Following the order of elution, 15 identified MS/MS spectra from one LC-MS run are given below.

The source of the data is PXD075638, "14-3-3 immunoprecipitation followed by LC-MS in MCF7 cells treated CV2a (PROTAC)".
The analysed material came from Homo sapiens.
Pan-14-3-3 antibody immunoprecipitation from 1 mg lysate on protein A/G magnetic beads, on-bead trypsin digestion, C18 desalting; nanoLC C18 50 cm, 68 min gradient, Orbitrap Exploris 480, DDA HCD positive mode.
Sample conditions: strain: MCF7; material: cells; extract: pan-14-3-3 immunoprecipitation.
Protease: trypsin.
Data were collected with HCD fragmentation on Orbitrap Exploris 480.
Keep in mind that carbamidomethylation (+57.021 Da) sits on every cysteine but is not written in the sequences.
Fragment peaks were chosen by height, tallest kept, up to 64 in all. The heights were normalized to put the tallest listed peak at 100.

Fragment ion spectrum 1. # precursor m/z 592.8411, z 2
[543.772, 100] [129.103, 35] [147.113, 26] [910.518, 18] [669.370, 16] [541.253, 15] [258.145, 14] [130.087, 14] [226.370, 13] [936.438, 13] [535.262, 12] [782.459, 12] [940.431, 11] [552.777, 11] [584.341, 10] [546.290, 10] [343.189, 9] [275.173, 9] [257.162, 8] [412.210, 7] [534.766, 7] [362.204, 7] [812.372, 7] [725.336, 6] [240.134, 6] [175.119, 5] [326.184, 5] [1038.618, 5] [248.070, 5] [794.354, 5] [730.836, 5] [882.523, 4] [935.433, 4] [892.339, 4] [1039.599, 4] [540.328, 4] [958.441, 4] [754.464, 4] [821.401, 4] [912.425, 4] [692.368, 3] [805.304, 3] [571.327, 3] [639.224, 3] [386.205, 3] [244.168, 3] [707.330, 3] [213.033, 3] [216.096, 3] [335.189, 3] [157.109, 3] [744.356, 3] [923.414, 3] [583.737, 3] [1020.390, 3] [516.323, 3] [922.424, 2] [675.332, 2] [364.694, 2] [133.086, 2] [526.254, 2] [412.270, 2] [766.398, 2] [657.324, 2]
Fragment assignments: {"y1": 147.113, "y2": 275.173, "y4": 516.323, "b4": 412.270, "b5": 540.328, "b6": 669.370, "b6++": 335.189, "b7": 782.459, "b8": 910.518, "y1-H2O": 129.103, "y1-NH3": 130.087, "y2-H2O": 257.162, "y2-NH3": 258.145, "y3-NH3": 386.205, "b6-H2O++": 326.184, "a7": 754.464, "a8": 882.523}
What it could be:
1. RAAIQELQQK, probability 99%

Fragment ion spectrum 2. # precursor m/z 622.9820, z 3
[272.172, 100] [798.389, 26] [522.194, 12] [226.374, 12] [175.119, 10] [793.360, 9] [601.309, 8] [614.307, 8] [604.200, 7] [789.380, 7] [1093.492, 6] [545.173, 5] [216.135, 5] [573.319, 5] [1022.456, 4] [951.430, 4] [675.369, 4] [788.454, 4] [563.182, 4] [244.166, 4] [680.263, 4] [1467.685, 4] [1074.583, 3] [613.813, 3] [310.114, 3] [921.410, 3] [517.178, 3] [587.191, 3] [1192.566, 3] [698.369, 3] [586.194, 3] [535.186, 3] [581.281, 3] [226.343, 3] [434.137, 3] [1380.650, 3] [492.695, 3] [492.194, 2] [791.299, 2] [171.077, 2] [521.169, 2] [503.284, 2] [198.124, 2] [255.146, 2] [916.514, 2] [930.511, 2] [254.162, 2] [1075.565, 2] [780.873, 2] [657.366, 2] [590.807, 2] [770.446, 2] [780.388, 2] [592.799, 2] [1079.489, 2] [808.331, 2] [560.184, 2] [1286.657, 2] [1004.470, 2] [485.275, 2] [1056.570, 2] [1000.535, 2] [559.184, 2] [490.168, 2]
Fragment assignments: {"y1": 175.119, "y2": 272.172, "y5": 581.281, "y7": 793.360, "y9": 951.430, "y10": 1079.489, "y11": 1192.566, "b2": 216.135, "b5": 503.284, "b7": 675.369, "b8": 788.454, "b9": 916.514, "b11": 1074.583, "b13": 1286.657, "b16++": 798.389, "y2-H2O": 254.162, "y2-NH3": 255.146, "b2-H2O": 198.124, "b5-H2O": 485.275, "b8-H2O": 770.446, "b11-H2O": 1056.570, "b16-H2O++": 789.380, "int. DHG": 310.114, "int. PDHGD": 522.194}
What it could be:
1. KSSTVATLQGTPDHGDPR, probability 99%

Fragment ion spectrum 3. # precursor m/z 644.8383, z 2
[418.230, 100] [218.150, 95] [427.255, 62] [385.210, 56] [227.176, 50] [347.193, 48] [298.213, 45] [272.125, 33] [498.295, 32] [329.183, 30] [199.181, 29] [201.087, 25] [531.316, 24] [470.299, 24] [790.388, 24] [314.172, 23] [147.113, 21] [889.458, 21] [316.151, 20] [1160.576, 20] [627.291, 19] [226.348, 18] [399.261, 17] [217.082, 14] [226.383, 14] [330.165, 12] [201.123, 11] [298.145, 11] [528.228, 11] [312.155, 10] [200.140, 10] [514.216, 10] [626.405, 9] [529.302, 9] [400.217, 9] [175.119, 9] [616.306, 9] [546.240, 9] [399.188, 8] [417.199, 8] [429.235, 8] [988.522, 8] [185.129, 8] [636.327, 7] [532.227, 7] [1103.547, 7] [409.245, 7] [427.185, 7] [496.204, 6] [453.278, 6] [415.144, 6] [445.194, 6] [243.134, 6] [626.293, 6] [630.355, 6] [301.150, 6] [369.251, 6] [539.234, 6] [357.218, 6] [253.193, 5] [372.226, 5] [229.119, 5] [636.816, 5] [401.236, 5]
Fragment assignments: {"y1": 175.119, "y5": 529.302, "y6": 630.355, "y7": 790.388, "y8": 889.458, "y9": 988.522, "y10": 1103.547, "y11": 1160.576, "b3": 301.150, "b4": 400.217, "b6++": 330.165, "a4": 372.226, "precursor-NH3++": 636.327}
What it could be:
1. KGDVVCTPSGIR, probability 90%

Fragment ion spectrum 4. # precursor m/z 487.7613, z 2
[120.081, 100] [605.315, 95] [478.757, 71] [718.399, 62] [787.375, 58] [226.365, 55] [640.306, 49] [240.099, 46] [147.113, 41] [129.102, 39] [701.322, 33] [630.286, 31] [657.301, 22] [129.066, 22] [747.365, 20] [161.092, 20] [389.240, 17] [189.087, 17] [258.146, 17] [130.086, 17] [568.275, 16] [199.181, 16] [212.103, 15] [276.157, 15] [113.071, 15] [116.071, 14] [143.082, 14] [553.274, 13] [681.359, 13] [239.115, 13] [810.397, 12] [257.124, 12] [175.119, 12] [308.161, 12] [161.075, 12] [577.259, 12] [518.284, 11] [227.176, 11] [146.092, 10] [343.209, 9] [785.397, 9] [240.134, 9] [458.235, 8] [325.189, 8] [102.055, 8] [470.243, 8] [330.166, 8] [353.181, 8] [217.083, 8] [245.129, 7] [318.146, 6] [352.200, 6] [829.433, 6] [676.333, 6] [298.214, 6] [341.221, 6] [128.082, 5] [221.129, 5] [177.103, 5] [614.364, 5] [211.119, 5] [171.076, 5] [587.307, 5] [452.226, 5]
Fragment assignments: {"y1": 147.113, "y2": 276.157, "y3": 389.240, "y4": 518.284, "y5": 605.315, "y6": 718.399, "b2": 257.124, "y1-H2O": 129.102, "y1-NH3": 130.086, "y2-H2O": 258.146, "y5-H2O": 587.307, "y7-NH3": 829.433, "b2-H2O": 239.115, "b2-NH3": 240.099, "b3-H2O": 352.200, "b3-NH3": 353.181, "b5-H2O": 568.275, "b6-H2O": 681.359, "b7-H2O": 810.397, "precursor-H2O++": 478.757, "int. ISE": 330.166, "immonium E": 102.055}
What it could be:
1. QQISELEK, probability 99%
Apparently also in the isolation window: STFSTNYR (2+, m/z 488.23): y1 175.119, b2 189.087, y3 452.226, y4 553.274, y5 640.306, y6 787.375

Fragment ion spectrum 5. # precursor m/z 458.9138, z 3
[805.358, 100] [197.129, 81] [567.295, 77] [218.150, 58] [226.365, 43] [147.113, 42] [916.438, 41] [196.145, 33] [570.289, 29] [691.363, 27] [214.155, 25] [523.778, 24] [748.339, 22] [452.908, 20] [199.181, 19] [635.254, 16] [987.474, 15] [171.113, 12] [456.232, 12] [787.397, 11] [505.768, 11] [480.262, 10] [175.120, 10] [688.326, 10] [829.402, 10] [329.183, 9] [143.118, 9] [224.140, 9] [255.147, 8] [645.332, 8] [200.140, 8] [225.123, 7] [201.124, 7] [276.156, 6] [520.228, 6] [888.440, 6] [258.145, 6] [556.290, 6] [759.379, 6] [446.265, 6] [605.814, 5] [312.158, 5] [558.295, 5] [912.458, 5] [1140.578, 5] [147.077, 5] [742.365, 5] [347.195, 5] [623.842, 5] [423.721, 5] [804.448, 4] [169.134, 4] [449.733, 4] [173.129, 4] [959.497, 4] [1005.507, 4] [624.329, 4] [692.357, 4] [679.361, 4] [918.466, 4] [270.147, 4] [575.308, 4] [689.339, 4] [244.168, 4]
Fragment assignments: {"y1": 147.113, "y2": 218.150, "y3": 347.195, "y4": 446.265, "y5": 575.308, "y7++": 423.721, "y8++": 480.262, "y9++": 523.778, "y10++": 567.295, "y11++": 623.842, "b3": 329.183, "y2-H2O": 200.140, "y2-NH3": 201.124, "y7-NH3": 829.402, "y10-H2O++": 558.295, "b2-H2O": 224.140, "b2-NH3": 225.123, "b3-NH3": 312.158, "b8-H2O++": 456.232, "b9-H2O++": 505.768, "b10-H2O++": 570.289, "b11-H2O++": 605.814, "a2": 214.155, "precursor-H2O+++": 452.908}
What it could be:
1. QISSLRDEVEAK, probability 99%
Apparently also in the isolation window: IGLDDEEK (2+, m/z 459.73): b2 171.113, y2 276.156, y4 520.228, y5 635.254, y6 748.339, y7 805.358

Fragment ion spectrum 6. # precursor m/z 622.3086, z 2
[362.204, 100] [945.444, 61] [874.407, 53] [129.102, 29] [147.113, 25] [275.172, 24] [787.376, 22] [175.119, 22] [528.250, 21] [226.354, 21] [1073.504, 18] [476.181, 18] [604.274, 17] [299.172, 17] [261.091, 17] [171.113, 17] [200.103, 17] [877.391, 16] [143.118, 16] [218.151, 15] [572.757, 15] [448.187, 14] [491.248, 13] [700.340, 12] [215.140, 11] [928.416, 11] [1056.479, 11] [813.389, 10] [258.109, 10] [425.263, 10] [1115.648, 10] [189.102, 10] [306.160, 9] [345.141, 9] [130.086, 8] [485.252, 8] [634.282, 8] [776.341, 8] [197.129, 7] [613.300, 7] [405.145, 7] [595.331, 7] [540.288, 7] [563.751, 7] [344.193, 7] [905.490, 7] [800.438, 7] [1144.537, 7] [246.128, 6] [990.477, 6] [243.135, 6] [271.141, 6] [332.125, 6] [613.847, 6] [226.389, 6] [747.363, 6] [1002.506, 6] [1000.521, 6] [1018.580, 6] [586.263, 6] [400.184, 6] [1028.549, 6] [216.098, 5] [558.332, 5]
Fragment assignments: {"y1": 175.119, "y3": 485.252, "y5": 700.340, "y6": 787.376, "y7": 874.407, "y8": 945.444, "y9": 1073.504, "y10": 1144.537, "b2": 171.113, "b3": 299.172, "y8-NH3": 928.416, "y9-NH3": 1056.479, "y9-H2O++": 528.250, "a2": 143.118, "int. AQA": 271.141}
What it could be:
1. VAQASSSQYFR, probability 99%

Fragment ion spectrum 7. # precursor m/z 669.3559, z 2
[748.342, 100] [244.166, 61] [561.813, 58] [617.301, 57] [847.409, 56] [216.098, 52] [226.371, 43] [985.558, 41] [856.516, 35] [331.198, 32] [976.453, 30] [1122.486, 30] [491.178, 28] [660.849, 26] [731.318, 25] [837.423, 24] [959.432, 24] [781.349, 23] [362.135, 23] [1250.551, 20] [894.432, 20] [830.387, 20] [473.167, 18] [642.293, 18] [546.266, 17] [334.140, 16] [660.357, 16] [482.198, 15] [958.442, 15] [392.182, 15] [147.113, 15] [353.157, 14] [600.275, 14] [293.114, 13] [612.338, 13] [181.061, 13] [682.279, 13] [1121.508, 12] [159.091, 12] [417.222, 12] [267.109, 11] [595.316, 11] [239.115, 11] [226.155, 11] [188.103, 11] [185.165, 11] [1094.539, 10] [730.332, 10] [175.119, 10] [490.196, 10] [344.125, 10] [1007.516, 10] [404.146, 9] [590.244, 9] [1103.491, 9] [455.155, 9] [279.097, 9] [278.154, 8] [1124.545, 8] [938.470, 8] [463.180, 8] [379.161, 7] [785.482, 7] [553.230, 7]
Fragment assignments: {"y1": 147.113, "y2": 244.166, "y3": 331.198, "y7": 785.482, "y8": 856.516, "y9": 985.558, "y10++": 561.813, "y11++": 612.338, "b2": 216.098, "b3": 353.157, "b4": 482.198, "b6": 682.279, "b7": 781.349, "b8": 894.432, "b9": 1007.516, "y2-H2O": 226.155, "a2": 188.103, "precursor-H2O++": 660.357, "precursor-NH3++": 660.849}
What it could be:
1. NTHEAEVLLSPK, probability 99%

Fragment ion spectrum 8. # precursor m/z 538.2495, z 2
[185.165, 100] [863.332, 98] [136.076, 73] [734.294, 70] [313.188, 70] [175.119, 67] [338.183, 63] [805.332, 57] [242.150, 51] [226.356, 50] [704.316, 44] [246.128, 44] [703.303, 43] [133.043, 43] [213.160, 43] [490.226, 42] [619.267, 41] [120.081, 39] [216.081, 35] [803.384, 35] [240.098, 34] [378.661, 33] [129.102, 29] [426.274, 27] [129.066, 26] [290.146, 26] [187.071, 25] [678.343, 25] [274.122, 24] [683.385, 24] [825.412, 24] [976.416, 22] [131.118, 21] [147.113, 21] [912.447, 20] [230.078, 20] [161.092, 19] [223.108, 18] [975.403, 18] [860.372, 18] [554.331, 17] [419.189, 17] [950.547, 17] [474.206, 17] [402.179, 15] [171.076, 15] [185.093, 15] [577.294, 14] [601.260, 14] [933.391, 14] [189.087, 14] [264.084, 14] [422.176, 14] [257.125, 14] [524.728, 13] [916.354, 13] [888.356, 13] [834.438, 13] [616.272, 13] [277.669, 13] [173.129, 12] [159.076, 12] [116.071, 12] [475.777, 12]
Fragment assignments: {"y1": 175.119, "y2": 338.183, "y4": 616.272, "y5": 703.303, "y6": 863.332, "y7": 976.416, "b2": 213.160, "a2": 185.165, "immonium C(cam)": 133.043, "immonium Y": 136.076}
What it could be:
1. VLCSYDYR, probability 99%
Apparently also in the isolation window: IQALQQQADEAEDR (3+, m/z 538.93): b2 242.150, y2 290.146, b3 313.188, y3 419.189, b4 426.274, y4 490.226, b5 554.331, y5 619.267, y6 734.294, y7 805.332, y8 933.391

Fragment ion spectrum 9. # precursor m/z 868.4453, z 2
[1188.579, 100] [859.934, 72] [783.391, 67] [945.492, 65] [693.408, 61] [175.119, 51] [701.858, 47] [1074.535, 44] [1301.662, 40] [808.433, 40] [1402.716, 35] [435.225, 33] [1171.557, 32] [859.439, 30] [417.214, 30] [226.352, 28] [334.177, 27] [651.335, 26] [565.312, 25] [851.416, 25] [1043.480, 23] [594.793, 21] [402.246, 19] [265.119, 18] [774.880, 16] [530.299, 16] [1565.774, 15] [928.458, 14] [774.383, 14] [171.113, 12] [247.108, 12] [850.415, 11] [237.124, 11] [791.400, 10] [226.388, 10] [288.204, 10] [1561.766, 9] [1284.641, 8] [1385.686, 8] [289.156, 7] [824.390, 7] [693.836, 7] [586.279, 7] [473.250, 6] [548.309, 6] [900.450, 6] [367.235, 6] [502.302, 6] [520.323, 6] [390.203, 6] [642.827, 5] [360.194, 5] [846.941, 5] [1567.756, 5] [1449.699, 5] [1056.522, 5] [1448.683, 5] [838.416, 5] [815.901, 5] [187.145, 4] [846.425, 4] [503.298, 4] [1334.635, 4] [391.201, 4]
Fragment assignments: {"y1": 175.119, "y2": 288.204, "y3": 402.246, "y4": 565.312, "y5": 693.408, "y6": 808.433, "y7": 945.492, "y7++": 473.250, "y8": 1074.535, "y9": 1188.579, "y9++": 594.793, "y10": 1301.662, "y10++": 651.335, "y11": 1402.716, "y11++": 701.858, "y12": 1565.774, "y12++": 783.391, "b2": 171.113, "b3": 334.177, "b4": 435.225, "b5": 548.309, "b7": 791.400, "b8": 928.458, "b9": 1043.480, "b11": 1334.635, "b12": 1448.683, "b13": 1561.766, "y8-H2O": 1056.522, "y10-NH3": 1284.641, "y10-NH3++": 642.827, "y11-NH3": 1385.686, "y12-H2O++": 774.383, "y12-NH3++": 774.880, "b4-H2O": 417.214, "b5-H2O": 530.299, "precursor-H2O++": 859.439, "precursor-NH3++": 859.934, "int. YT-CO": 237.124, "int. YT-H2O": 247.108, "int. YT": 265.119, "int. YNI": 391.201}
What it could be:
1. GIYTLNEHDKYNIR, probability 99%

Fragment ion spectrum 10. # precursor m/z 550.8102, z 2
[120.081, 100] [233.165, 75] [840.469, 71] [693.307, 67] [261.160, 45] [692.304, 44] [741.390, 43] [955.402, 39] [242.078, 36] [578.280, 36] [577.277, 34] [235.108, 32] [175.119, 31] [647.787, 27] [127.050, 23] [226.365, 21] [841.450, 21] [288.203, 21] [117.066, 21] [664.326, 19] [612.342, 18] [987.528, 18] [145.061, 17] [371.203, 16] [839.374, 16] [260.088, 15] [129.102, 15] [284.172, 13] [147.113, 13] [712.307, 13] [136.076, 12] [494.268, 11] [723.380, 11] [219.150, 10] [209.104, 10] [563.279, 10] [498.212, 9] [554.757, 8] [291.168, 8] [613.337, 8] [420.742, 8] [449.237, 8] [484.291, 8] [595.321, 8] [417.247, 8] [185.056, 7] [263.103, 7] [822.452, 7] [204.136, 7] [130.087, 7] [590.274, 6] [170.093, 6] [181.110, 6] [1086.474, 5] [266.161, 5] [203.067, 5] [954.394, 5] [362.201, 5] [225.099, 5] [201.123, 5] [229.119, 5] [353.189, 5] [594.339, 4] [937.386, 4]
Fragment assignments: {"y1": 147.113, "y2": 284.172, "y3": 371.203, "y4": 484.291, "y5": 612.342, "y6": 741.390, "y7": 840.469, "y8": 987.528, "y8++": 494.268, "b2": 261.160, "y1-H2O": 129.102, "y1-NH3": 130.087, "y2-H2O": 266.161, "y3-H2O": 353.189, "y5-H2O": 594.339, "y5-NH3": 595.321, "y6-H2O": 723.380, "y7-H2O": 822.452, "a2": 233.165, "immonium F": 120.081}
What it could be:
1. LFVEQLSHK, probability 99%
Apparently also in the isolation window: GSDFDCELR (2+, m/z 549.73): b2 145.061, y1 175.119, b3 260.088, y2 288.203, y3 417.247, y4 577.277, y5 692.304, y6 839.374, y7 954.394

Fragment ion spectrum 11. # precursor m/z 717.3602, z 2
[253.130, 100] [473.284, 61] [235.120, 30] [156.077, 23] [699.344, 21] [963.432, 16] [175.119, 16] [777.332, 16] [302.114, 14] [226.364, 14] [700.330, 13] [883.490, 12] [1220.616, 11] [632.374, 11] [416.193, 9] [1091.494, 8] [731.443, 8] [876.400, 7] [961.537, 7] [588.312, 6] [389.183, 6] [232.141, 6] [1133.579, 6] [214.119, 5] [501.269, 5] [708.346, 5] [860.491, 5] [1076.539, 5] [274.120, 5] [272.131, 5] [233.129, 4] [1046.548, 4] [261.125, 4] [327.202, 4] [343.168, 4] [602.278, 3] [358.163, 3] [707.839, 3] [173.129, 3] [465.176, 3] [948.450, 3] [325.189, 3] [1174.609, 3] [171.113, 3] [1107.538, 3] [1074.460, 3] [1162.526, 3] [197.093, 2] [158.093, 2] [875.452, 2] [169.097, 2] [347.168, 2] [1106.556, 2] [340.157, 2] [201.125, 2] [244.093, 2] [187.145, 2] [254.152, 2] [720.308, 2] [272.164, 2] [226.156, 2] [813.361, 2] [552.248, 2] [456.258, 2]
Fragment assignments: {"y1": 175.119, "y6": 632.374, "y7": 731.443, "y8": 860.491, "y9": 961.537, "y11": 1133.579, "y12": 1220.616, "b2": 214.119, "y1-NH3": 158.093, "b2-NH3": 197.093}
What it could be:
1. VNSGDTEVGSSLLR, probability 90%

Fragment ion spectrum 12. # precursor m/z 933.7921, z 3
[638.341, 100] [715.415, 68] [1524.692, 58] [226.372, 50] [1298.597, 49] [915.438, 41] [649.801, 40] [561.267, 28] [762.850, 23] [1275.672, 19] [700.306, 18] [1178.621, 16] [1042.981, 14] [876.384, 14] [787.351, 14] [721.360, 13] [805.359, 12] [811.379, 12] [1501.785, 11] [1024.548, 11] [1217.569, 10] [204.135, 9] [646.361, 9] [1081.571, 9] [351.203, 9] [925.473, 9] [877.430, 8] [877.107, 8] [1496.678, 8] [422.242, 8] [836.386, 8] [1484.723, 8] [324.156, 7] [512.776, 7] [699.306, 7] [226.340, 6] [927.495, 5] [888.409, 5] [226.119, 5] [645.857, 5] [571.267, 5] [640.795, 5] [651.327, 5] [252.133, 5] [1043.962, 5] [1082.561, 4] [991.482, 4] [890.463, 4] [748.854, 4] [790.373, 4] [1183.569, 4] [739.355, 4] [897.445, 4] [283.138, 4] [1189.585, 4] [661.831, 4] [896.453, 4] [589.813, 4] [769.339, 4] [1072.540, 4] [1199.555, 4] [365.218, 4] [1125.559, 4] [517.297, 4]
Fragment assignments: {"y2": 204.135, "y3": 351.203, "y4": 422.242, "y7": 715.415, "y9": 927.495, "y10": 1024.548, "y10++": 512.776, "y11": 1081.571, "y12": 1178.621, "y12++": 589.813, "y13": 1275.672, "y13++": 638.341, "y15": 1501.785, "b7": 876.384, "b10": 1183.569, "b11": 1298.597, "b11++": 649.801, "b13": 1524.692, "b13++": 762.850, "b14++": 811.379, "b16++": 888.409, "b19++": 1042.981, "b11-H2O++": 640.795, "int. PPG": 252.133, "int. PEP": 324.156, "int. PPVA": 365.218, "int. PPGPPD": 561.267}
What it could be:
1. SSFTHCRPPLDPEPPGPPDPPVAFGK, probability 90%

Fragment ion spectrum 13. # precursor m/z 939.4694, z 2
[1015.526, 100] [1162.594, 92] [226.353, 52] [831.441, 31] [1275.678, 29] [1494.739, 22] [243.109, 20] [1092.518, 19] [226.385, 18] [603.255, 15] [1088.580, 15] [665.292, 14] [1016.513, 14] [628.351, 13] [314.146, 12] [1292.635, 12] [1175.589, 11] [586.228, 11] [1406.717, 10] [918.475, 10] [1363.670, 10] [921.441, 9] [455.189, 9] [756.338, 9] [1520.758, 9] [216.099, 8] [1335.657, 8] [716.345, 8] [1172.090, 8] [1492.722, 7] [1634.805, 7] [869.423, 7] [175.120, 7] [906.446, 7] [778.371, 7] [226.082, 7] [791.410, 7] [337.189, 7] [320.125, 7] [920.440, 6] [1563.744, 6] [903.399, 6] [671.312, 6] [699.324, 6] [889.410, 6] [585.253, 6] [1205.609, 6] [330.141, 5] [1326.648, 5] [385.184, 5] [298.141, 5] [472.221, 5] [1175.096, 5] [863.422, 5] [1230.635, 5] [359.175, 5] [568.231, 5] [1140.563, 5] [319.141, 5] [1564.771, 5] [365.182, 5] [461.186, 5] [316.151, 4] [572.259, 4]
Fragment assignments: {"y8": 831.441, "y9": 918.475, "y10": 1015.526, "y11": 1162.594, "y12": 1275.678, "y13": 1406.717, "y14": 1520.758, "b5": 472.221, "b6": 603.255, "b7": 716.345, "b8": 863.422, "b5-NH3": 455.189, "b6-H2O": 585.253, "b6-NH3": 586.228, "b7-NH3": 699.324, "int. SQ": 216.099, "int. QN": 243.109, "int. SQN": 330.141, "int. NMI": 359.175, "int. SQNM": 461.186}
What it could be:
1. AASQNMIFPSPGSCAVLK, probability 90%

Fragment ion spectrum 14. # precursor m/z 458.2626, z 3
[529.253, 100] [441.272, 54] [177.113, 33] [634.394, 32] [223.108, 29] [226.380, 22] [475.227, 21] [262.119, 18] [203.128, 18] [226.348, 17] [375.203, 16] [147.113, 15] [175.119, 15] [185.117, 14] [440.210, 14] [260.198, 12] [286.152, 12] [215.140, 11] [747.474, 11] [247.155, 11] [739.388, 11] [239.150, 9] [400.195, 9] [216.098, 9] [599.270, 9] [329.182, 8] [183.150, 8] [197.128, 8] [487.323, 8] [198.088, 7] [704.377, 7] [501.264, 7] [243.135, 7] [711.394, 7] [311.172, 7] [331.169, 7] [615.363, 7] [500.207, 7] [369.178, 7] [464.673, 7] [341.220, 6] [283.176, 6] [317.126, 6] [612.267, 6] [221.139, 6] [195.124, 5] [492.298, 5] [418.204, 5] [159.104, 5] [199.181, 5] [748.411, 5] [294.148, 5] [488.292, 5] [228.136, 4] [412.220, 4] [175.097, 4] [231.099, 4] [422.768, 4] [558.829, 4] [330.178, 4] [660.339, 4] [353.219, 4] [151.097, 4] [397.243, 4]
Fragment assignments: {"y1": 147.113, "y2": 260.198, "y4": 487.323, "y5": 634.394, "y6": 747.474, "y7++": 422.768, "b2": 286.152, "b4": 529.253, "b6": 739.388, "a6": 711.394, "int. NIL": 341.220, "int. IFN": 375.203}
What it could be:
1. REWGPIFNILK, probability 99%

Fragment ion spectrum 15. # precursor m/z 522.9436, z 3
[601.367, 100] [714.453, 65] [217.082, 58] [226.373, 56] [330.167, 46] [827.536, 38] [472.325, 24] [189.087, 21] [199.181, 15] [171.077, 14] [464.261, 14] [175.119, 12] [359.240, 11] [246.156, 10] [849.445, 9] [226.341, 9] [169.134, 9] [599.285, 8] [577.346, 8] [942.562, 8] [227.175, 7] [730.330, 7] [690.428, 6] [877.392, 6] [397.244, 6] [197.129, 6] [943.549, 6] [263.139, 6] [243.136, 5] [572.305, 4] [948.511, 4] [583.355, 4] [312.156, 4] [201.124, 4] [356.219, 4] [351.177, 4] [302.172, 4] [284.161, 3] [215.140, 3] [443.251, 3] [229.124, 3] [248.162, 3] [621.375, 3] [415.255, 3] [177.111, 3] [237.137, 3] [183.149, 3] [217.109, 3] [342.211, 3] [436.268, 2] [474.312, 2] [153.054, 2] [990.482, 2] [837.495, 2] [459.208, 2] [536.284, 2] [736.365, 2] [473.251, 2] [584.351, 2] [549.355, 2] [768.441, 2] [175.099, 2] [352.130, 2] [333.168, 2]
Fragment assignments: {"y2": 248.162, "y5": 599.285, "y6": 730.330, "y7": 877.392, "y8": 990.482, "b2": 237.137, "b3": 351.177, "b4": 464.261, "b5": 577.346, "b6": 690.428, "b7": 837.495, "b3-H2O": 333.168, "a4": 436.268}
What it could be:
1. HVNILLFMGYMTK, probability 90%
Apparently also in the isolation window: TDLIELLAR (2+, m/z 522.31): y1 175.119, b2 217.082, y2 246.156, b3 330.167, y3 359.240, b4 443.251, y4 472.325, y5 601.367, y6 714.453, y7 827.536, y8 942.562